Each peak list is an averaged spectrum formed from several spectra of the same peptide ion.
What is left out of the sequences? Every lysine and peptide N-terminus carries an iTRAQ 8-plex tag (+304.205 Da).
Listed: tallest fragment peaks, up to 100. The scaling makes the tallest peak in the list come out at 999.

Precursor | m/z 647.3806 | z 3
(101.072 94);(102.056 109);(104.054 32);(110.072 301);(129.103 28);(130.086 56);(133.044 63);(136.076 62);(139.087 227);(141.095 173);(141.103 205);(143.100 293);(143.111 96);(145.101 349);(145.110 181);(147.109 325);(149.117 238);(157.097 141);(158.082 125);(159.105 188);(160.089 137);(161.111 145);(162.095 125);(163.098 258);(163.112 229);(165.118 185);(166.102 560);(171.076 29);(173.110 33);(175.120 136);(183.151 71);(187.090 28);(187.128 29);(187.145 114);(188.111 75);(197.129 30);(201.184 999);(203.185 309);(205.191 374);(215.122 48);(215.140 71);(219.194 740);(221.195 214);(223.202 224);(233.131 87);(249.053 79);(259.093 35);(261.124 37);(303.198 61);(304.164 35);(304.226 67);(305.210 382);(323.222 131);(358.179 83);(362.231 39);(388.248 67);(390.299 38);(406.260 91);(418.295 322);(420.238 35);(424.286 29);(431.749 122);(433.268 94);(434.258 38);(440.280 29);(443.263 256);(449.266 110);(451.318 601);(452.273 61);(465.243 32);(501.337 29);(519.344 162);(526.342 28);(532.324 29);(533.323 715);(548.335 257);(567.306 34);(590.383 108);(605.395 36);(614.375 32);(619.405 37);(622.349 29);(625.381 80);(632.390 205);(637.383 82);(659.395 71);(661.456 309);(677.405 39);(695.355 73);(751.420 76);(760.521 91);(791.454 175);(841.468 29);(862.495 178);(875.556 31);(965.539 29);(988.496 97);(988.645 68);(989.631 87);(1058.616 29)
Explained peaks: [(451.32, "y1"), (637.38, "y3"), (751.42, "y4"), (406.26, "b1"), (519.34, "b2"), (590.38, "b3"), (677.41, "b4"), (791.45, "b5"), (862.50, "b6"), (501.34, "b2-H2O"), (659.40, "b4-H2O"), (1058.62, "b8-H2O"), (102.06, "immonium E"), (305.21, "intact tag")]
Candidate: TIASNAITINGEK, 90%
Modifications: only the fixed ones | Molecular formula: C70[13C]14H146N22[15N]2O27 | Intensity explained: 15% | Backbone bonds with an ion: 9 of 12 | Species: Escherichia coli

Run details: The sample was prepared from Escherichia coli. The technique used to fragment the peptides was HCD.